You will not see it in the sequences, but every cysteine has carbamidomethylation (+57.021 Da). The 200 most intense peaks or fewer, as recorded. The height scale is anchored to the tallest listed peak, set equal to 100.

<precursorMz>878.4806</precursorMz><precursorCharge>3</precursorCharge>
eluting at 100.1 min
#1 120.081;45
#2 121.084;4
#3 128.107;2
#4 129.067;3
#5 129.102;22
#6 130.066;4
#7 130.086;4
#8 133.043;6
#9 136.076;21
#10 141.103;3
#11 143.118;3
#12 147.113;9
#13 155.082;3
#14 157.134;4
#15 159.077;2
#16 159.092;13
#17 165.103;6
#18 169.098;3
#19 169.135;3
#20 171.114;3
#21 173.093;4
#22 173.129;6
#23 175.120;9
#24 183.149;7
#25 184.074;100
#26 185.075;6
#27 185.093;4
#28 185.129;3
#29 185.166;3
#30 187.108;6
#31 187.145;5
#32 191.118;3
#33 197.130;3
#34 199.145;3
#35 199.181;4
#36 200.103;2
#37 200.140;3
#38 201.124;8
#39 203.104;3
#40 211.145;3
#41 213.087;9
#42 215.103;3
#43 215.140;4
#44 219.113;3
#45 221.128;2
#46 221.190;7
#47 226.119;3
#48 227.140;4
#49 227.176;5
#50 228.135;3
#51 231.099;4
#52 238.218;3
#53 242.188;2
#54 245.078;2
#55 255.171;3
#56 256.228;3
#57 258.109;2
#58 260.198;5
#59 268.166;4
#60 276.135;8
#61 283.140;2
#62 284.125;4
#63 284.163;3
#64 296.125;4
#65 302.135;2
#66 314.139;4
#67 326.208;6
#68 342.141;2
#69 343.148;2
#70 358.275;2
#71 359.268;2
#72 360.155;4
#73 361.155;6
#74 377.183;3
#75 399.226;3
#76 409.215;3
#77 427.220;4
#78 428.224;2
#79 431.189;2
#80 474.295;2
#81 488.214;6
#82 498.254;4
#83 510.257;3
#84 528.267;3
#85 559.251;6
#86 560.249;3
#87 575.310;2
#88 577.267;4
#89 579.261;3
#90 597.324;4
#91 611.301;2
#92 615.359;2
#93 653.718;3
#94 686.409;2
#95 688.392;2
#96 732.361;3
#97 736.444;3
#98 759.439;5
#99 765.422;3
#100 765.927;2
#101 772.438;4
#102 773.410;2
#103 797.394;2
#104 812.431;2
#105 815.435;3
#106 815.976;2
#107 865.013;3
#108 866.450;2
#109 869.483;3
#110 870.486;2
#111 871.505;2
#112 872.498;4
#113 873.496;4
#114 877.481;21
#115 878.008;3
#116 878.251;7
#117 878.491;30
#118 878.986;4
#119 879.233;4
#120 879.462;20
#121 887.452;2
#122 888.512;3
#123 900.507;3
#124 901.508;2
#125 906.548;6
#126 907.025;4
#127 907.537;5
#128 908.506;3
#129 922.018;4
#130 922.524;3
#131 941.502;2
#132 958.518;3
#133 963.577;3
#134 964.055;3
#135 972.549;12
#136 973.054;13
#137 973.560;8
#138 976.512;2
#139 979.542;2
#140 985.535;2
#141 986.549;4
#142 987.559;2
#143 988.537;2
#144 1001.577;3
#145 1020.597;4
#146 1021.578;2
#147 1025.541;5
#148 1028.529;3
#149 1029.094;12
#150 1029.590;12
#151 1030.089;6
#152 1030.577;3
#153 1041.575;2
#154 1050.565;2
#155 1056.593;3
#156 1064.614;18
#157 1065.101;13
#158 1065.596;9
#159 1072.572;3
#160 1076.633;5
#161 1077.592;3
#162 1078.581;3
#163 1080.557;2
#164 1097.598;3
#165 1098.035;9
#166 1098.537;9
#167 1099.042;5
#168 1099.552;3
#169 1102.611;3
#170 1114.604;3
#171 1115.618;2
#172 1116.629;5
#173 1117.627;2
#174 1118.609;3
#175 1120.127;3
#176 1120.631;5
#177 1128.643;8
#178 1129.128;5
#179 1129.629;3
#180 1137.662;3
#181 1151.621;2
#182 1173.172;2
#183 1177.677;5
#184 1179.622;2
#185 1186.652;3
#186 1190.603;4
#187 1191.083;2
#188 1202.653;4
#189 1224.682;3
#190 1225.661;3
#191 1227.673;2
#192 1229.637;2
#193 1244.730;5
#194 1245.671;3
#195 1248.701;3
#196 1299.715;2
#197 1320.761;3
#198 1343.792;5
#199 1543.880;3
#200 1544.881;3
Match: ETFQAITDALSLVKDLSEVVDVLK
Confidence in the match: very high, 99%
Mods: none
Theoretical neutral mass: 2632.4211 Da
Measured neutral mass: 2632.420 Da
Order taken from the database: E1-T2, D8-L10, S11-L12, S17-V20
Peak assignments: 120.081 (F immonium), 121.084 (F immonium iso1), 129.102 (y1-H2O), 130.086 (y1-NH3), 147.113 (y1), 203.104 (a2), 213.087 (b2-H2O), 231.099 (b2), 242.188 (y2-H2O), 260.198 (y2), 359.268 (y3), 360.155 (b3-H2O), 377.183 (TFQ internal), 474.295 (y4), 488.214 (b4-H2O), 559.251 (b5-H2O), 560.249 (b5-H2O iso1), 577.267 (b5), 772.438 (y14²⁺), 872.498 (precursor-H2O³⁺), 888.512 (y8), 922.018 (y17²⁺), 922.524 (y17²⁺ iso1), 964.055 (y18-NH3²⁺), 972.549 (y18²⁺), 973.054 (y18²⁺ iso1), 973.560 (y18²⁺ iso2), 1001.577 (y9), 1020.597 (y19-NH3²⁺), 1029.094 (y19²⁺), 1029.590 (y19²⁺ iso1), 1030.089 (y19²⁺ iso2), 1064.614 (y20²⁺), 1116.629 (y10), 1117.627 (y10 iso1), 1120.127 (y21-NH3²⁺), 1120.631 (y21-NH3²⁺ iso1), 1128.643 (y21²⁺), 1227.673 (y11-NH3), 1244.730 (y11), 1343.792 (y12), 1543.880 (y14), 1544.881 (y14 iso1)

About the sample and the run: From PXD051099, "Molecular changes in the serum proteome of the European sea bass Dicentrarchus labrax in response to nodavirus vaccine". Taxonomy: Dicentrarchus labrax. Experimental condition: material: blood serum. Cleavage enzyme: trypsin. Tandem mass spectra were obtained on Orbitrap Exploris 480.